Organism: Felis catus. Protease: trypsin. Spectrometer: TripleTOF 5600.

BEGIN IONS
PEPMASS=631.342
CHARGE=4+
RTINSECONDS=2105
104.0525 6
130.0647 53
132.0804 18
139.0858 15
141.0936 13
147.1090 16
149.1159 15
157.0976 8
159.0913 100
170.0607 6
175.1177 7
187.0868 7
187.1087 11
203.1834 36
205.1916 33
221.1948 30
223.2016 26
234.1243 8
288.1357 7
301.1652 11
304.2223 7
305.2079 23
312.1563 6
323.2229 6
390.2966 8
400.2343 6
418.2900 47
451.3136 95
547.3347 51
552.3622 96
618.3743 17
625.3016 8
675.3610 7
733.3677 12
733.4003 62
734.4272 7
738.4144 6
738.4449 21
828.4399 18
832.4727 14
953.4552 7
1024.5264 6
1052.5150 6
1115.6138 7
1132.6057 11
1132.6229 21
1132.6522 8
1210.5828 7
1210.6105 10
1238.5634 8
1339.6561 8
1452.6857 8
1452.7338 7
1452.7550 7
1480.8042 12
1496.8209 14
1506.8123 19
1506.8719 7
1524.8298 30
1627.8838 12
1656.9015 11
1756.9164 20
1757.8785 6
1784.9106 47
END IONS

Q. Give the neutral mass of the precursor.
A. Neutral mass: 2521.339 Da; formula: (m/z − 1.00728) × 4.

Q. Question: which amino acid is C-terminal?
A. Residue: lysine (K).

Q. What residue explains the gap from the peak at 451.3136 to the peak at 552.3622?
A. Peak-to-peak difference 101.0486; matches threonine (T), residue mass 101.0477.

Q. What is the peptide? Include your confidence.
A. [iTRAQ8plex]-LEADVSGRPPPTMEWTK[iTRAQ8plex] - 99%

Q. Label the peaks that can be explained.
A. 159.0913 = imm W, 552.3622 = y(2), 451.3136 = y(1), 733.4003 = b(4), 547.3347 = b(2), 418.2900 = b(1), 1784.9106 = b(14), 1524.8298 = b(12), 738.4449 = y(3), 1132.6229 = b(8), 1756.9164 = a(14), 1506.8123 = b(12)-H2O, 828.4399 = b(13)²⁺, 618.3743 = b(3), 832.4727 = b(5), 187.1087 = int VS, 390.2966 = a(1), 288.1357 = int WT, 1115.6138 = b(8)-NH3, 104.0525 = imm M

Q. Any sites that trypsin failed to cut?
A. It has none.

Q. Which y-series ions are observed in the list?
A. y1, y2 and y3.